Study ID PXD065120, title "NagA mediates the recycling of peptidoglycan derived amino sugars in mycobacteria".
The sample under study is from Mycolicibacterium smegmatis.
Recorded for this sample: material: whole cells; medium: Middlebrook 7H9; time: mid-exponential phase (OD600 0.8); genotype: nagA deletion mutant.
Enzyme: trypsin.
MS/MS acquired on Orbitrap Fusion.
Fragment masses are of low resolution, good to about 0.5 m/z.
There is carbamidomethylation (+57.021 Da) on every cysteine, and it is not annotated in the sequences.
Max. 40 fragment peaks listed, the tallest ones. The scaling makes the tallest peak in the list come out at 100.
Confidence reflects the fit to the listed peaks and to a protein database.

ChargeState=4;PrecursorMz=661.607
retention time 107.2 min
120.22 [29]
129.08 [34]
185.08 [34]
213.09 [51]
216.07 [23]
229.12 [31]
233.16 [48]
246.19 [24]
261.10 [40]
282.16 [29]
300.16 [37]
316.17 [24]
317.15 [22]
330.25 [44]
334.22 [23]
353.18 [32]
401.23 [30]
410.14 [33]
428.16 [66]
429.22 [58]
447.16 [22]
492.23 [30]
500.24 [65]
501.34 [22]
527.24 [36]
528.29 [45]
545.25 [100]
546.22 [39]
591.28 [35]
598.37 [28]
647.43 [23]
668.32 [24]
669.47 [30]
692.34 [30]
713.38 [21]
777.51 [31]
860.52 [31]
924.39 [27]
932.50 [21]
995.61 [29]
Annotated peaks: 246.19 is y(2); 492.23 is y(4); 591.28 is y(5); 777.51 is y(7); 924.39 is y(8); 995.61 is y(9); 668.32 is b(6); 669.47 is b(12) 2+; 860.52 is b(16) 2+; 353.18 is b(3)-H2O; 120.22 is immonium F
Proposed sequence: LEKPEAIENLEAVVLAFDAVM(+15.99)VAR
Confidence: very likely
Molecular formula: C118H195N29O37S | Monoisotopic mass: 2642.3989 Da | Protein: Pyruvate kinase (pyk, I7GAS3) | Location: 219-242 | Residues whose order the peaks leave open: L1-A6, I7-A12, V13-L15, D18-A19, M21-V22, A23-R24